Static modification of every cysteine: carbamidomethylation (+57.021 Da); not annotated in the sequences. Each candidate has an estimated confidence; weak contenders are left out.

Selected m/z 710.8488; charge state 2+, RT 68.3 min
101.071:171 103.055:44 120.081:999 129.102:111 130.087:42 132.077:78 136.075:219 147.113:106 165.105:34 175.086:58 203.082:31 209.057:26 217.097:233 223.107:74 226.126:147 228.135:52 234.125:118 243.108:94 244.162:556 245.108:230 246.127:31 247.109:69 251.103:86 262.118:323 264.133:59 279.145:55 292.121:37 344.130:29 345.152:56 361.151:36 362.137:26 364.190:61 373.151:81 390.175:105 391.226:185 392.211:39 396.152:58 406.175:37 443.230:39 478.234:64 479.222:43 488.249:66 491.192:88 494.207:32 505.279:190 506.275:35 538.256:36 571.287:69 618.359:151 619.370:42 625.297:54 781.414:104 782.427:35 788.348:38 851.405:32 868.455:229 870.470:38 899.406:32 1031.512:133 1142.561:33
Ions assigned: immonium F 120.08, y(2) 244.16, b(2) 262.12, y(7) 868.46, immonium Y 136.08, y(4) 505.28, immonium Q 101.07, y(5) 618.36, y(8) 1031.51, a(2) 234.13, y(1)-H2O 129.10, y(1) 147.11, b(3) 390.18, y(6) 781.41, int(NQ) 243.11, int(YS) 251.10, b(3)-NH3 373.15, int(YS-CO) 223.11, y(9)-H2O^2+ 571.29, y(4)-NH3 488.25, int(IN) 228.14, y(1)-NH3 130.09, y(9)-NH3 1142.56
Putative IDs:
#1 FNQYSYINFPK | 99%
Elemental formula: C69H93N15O18 | Calculated monoisotopic mass: 1419.6823 Da | Matched intensity: 64% | Source protein: Xaa-Pro dipeptidyl-peptidase (pepX, Q04L26) | Residues: 3-13 | Precursor neutral mass: 1419.683 Da

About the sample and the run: Organisms in this study: Streptococcus pneumoniae TIGR4 and Streptococcus pneumoniae D39. Cell lysates of Streptococcus pneumoniae strains TIGR4, a TIGR4 prp deletion mutant and D39 were fractionated by size-exclusion chromatography to identify an unknown protease. Protein bands from SDS-PAGE of the collected fractions were excised and identified by LC-MS/MS. Proteins were cut into peptides with trypsin. Data were collected on Q Exactive HF.